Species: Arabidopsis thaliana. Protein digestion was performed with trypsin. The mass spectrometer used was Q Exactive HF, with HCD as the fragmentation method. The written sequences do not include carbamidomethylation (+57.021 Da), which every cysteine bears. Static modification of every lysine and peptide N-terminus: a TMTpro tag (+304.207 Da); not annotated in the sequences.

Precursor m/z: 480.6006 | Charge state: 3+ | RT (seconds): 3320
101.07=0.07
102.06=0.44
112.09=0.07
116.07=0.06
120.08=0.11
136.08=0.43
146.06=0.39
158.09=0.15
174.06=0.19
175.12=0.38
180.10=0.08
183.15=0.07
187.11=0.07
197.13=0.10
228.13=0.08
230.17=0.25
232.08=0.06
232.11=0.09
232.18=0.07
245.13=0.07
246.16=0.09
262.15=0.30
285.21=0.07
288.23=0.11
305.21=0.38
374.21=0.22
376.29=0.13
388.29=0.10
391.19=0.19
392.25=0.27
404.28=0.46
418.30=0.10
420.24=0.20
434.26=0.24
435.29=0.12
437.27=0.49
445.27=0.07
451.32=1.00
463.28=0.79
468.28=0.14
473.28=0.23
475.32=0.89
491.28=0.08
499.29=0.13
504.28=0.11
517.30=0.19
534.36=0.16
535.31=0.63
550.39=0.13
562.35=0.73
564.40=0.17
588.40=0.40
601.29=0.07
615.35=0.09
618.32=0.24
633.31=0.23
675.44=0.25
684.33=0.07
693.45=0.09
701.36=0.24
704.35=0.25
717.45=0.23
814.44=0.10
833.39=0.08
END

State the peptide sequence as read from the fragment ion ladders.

The precursor ion at m/z 480.6006 carries charge 3+, so its neutral mass is 1438.780 Da.

Take water plus a proton (19.018) as the start and read the y series from the C-terminus:
y1 175.12: +156.10 = R
y2 262.15: +87.03 = S
y3 391.19: +129.04 = E
y4 504.28: +113.09 = L/I
y5 618.32: +114.04 = N
From: last y ion; to: whole peptide (MH+); difference: 821.47 = an open gap

b-ion series, N-terminus onward, starting at 1.007 (a proton):
b1 392.25: +391.24 = S with the terminal +304.21
b2 463.28: +71.03 = A
b3 562.35: +99.07 = V
b4 675.44: +113.09 = L/I

Across the two ladders, b 675.44 to the complement of y 618.32: 147.03 = M(+15.99)

Sequence matched: SAVLM(ox)NLESR (theoretical mass 1438.777 Da). Caveat: nothing in these steps tells L from I.

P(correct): 0.99
Annotated peaks: 102.06 is imm E | 112.09 is imm R-NH3 | 158.09 is y1-NH3 | 175.12 is y1 | 245.13 is y2-NH3 | 262.15 is y2 | 305.21 is tag ion | 391.19 is y3 | 392.25 is b1 | 435.29 is a2 | 445.27 is b2-H2O | 463.28 is b2 | 504.28 is y4 | 534.36 is a3 | 562.35 is b3 | 601.29 is y5-NH3 | 618.32 is y5 | 675.44 is b4 | 701.36 is y6-CH4SO | 814.44 is y7-CH4SO